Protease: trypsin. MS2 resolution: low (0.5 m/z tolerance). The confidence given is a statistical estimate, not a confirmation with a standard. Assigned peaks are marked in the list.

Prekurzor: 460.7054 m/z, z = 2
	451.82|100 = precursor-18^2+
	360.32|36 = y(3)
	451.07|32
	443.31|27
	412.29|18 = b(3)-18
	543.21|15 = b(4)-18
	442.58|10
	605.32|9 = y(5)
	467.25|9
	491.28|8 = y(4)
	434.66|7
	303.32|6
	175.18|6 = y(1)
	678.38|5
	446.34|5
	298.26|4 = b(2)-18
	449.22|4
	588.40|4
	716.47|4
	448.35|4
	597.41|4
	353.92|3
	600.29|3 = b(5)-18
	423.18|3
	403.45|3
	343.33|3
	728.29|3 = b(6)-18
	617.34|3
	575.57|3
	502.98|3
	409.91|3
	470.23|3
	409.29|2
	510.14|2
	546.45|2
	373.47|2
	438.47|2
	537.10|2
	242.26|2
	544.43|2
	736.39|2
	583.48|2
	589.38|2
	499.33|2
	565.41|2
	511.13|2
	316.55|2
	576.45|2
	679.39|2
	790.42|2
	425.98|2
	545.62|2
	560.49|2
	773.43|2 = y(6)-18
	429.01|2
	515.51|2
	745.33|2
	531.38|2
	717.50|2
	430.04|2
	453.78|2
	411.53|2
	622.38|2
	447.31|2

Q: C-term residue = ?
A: Arginine (R)

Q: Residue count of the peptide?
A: A total of 7 residues.

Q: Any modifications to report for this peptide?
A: No reportable modification.

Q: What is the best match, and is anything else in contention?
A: EWNMGQR
Estimated confidence: 99%
Runners-up: none found